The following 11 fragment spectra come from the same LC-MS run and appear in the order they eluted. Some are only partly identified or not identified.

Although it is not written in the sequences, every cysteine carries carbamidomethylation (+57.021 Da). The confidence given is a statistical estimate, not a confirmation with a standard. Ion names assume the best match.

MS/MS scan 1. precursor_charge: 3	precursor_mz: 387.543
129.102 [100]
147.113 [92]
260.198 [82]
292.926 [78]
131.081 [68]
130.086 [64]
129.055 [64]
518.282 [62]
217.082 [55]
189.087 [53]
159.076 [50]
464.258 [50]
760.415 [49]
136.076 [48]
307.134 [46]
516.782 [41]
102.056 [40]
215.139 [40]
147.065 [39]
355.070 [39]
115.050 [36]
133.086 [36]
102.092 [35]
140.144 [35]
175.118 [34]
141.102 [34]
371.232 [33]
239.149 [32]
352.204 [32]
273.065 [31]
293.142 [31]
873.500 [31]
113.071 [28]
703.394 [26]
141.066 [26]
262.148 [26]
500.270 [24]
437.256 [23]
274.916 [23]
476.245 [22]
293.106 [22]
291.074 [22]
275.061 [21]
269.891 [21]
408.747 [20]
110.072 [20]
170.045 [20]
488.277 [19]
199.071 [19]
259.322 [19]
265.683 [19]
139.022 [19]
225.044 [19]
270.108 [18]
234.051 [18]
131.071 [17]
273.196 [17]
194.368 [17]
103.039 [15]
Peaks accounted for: 147.11 y1; 260.20 y2; 518.28 y4; 760.42 y5; 873.50 y6; 437.26 y6^2; 159.08 b2; 129.10 y1-18; 130.09 y1-17; 371.23 y3-18; 500.27 y4-18; 141.07 b2-18; 270.11 b3-18; 131.08 a2; 102.06 imm E
Matches: {"ASELK[+114.0429]EEIK": "secure"}

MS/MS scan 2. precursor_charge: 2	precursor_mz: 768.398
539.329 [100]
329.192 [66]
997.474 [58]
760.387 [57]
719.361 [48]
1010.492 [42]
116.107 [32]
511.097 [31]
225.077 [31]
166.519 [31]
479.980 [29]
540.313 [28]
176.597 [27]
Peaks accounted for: 329.19 y3; 539.33 y5; 1010.49 y9; 997.47 b8
Matches: {"VPSK[+114.0429]NQNDPLPGR": "probable"}

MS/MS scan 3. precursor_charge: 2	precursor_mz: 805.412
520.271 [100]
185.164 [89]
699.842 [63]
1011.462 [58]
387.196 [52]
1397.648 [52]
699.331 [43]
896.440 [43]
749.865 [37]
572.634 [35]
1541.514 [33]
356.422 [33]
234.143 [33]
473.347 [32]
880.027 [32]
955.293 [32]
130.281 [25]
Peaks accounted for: 234.14 y2; 520.27 y5; 896.44 y8; 1011.46 y9; 1397.65 y12; 699.33 y12^2; 185.16 a2; 387.20 internal SGK[+114.0429]
Matches: {"IVSGK[+114.0429]DYNVTANSK": "probable"}

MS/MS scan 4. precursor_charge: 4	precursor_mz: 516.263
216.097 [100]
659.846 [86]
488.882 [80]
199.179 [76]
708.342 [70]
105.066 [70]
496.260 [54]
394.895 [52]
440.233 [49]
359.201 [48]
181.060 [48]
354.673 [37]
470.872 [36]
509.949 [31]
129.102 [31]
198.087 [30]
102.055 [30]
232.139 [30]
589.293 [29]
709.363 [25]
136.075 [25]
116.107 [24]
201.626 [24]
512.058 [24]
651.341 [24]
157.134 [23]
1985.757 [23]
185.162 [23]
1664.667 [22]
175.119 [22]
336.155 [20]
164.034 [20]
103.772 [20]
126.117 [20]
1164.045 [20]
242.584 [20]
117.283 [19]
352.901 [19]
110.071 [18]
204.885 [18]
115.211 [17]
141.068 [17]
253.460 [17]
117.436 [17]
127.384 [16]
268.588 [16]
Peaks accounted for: 175.12 y1; 359.20 y3; 496.26 y4; 708.34 y6; 354.67 y6^2; 659.85 y11^2; 440.23 y11^3; 216.10 b2; 651.34 y11-17^2; 198.09 b2-18; 102.06 imm E; 110.07 imm H
Matches: {"SQLANTEPTK[+114.0429]GLPDHPSR": "probable"}

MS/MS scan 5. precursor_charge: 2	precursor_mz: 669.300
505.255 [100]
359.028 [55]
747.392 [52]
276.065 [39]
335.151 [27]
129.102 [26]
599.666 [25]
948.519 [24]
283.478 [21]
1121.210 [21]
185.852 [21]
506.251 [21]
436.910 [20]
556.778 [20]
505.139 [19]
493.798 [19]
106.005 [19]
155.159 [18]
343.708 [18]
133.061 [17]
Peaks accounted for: 335.15 y2; 505.26 y4; 747.39 y5; 276.07 b2
Matches: {"DCDSLK[+114.0429]GLCR": "probable"}

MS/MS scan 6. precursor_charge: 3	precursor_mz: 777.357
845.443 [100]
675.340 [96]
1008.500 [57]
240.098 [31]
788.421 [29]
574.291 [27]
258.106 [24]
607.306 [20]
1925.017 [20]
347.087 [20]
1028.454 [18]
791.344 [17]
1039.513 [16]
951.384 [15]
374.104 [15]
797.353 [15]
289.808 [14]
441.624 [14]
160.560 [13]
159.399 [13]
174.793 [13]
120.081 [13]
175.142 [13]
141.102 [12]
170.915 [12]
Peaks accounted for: 574.29 y5; 675.34 y6; 788.42 y7; 845.44 y8; 1008.50 y9; 258.11 b2; 1028.45 y16-17^2; 240.10 b2-18; 120.08 imm F
Matches: {"EQFYHSCK[+114.0429]QYGITGENVR": "probable"}

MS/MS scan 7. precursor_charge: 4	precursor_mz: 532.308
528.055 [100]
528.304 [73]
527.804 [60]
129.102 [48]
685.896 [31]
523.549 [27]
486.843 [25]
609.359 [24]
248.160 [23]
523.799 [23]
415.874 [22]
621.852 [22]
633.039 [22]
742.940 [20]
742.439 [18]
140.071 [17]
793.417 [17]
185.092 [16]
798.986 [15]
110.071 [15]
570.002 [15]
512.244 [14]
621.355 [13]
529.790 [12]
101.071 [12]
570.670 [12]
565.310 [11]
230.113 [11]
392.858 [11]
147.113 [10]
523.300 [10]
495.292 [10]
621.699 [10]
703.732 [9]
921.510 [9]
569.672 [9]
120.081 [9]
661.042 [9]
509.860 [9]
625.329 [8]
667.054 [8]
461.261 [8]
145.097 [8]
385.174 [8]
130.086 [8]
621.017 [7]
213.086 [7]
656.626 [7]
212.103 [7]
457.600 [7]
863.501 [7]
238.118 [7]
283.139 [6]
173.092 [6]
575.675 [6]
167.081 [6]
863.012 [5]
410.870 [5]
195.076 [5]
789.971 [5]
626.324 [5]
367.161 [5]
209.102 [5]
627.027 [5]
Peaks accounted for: 147.11 y1; 248.16 y2; 793.42 y6; 921.51 y7; 461.26 y7^2; 529.79 y8^2; 565.31 y9^2; 621.85 y10^2; 685.90 y11^2; 457.60 y11^3; 742.44 y12^2; 495.29 y12^3; 798.99 y13^2; 863.01 y14^2; 575.68 y14^3; 609.36 y15^3; 633.04 y16^3; 230.11 b2; 627.03 b16^3; 129.10 y1-18; 130.09 y1-17; 789.97 y13-18^2; 212.10 b2-18; 213.09 b2-17; 283.14 b3-18; 385.17 b4-17; 512.24 b5-18; 625.33 b6-18; 101.07 a1; 527.80 precursor-18^4; 528.06 precursor-17^4; 145.10 internal TA-28; 173.09 internal TA; 209.10 internal AH; 110.07 imm H; 528.30 precursor-17^4 M+1; 742.94 y12^2 M+1
Matches: {"QTATQLLKLAHKYRPETK": "secure"}

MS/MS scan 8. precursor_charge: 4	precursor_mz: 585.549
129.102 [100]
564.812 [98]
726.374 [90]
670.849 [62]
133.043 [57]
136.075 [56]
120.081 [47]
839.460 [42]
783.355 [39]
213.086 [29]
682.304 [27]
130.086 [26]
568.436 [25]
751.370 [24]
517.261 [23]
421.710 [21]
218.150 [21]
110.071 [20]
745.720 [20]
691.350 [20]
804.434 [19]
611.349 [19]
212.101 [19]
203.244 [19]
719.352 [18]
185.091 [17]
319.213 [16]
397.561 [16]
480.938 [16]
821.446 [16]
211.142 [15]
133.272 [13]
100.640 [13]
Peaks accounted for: 218.15 y2; 804.43 y6; 564.81 y9^2; 670.85 y11^2; 611.35 b6; 726.37 b7; 839.46 b8; 129.10 y1-18; 130.09 y1-17; 821.45 b8-18; 133.04 imm C(cam)
Matches: {"KGQSPLDLCPDPNLCK[+114.0429]ALAK": "probable"}

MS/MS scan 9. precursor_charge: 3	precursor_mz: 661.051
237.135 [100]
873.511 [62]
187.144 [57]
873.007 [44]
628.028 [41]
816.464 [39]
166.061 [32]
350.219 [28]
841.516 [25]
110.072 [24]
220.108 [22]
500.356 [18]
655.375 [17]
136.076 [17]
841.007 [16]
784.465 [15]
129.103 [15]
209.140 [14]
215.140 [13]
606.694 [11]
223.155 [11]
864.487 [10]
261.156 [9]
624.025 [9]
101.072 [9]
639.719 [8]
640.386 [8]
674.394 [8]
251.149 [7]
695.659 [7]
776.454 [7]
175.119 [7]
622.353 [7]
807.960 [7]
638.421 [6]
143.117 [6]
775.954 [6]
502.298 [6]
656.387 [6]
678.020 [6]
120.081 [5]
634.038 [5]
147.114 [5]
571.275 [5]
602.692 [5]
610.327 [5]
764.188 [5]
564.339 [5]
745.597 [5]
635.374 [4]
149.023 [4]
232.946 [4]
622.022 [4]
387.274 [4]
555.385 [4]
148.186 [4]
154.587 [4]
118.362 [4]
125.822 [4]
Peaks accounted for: 147.11 y1; 261.16 y2; 502.30 y4; 674.39 y11^2; 816.46 y14^2; 873.01 y15^2; 628.03 y16^3; 237.14 b2; 350.22 b3; 129.10 y1-18; 784.47 y14-64^2; 807.96 y14-17^2; 841.01 y15-64^2; 864.49 y15-17^2; 209.14 a2; 639.72 precursor-64^3; 655.38 precursor-17^3; 101.07 imm Q; 110.07 imm H; 841.52 y15-64^2 M+1; 873.51 y15^2 M+1
Matches: {"VHIGQVIM[+15.9949]SIRTKLQNK": "probable"}

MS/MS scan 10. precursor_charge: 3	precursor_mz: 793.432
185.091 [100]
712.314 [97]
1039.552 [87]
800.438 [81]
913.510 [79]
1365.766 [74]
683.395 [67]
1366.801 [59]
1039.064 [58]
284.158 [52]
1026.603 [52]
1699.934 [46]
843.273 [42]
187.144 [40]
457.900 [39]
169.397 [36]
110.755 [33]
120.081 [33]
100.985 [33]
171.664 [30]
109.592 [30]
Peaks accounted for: 800.44 y7; 913.51 y8; 1026.60 y9; 683.40 y11^2; 1039.06 y17^2; 185.09 b2-18; 284.16 b3-18; 712.31 internal PEEELN
Matches: {"TTVPEEELNPK[+114.0429]ILALQNAQR": "probable"}

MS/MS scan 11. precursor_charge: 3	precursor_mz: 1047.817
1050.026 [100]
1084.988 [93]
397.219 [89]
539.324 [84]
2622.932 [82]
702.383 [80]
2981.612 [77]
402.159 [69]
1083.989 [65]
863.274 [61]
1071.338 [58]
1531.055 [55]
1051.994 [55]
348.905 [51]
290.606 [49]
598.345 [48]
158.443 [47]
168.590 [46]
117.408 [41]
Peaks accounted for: 539.32 y5; 702.38 y6; 1083.99 y18^2; 402.16 b5; 397.22 internal PGK[+114.0429]
Matches: {"SGDAAIVDM[+15.9949]VPGK[+114.0429]PM[+15.9949]CVESFSDYPPLGR": "uncertain"}

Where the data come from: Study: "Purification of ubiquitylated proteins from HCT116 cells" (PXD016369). Source organism: Homo sapiens. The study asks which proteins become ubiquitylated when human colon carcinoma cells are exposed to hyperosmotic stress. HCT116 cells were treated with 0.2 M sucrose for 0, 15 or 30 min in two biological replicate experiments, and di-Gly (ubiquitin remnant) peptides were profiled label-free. The sample: strain: HCT116; material: cells; health: colon carcinoma; treatment: untreated; dose: 0 M; time: 0 min; extract: di-Gly peptide enrichment of TUBE-captured ubiquitylated proteins. Protease: trypsin. Spectra from Q Exactive.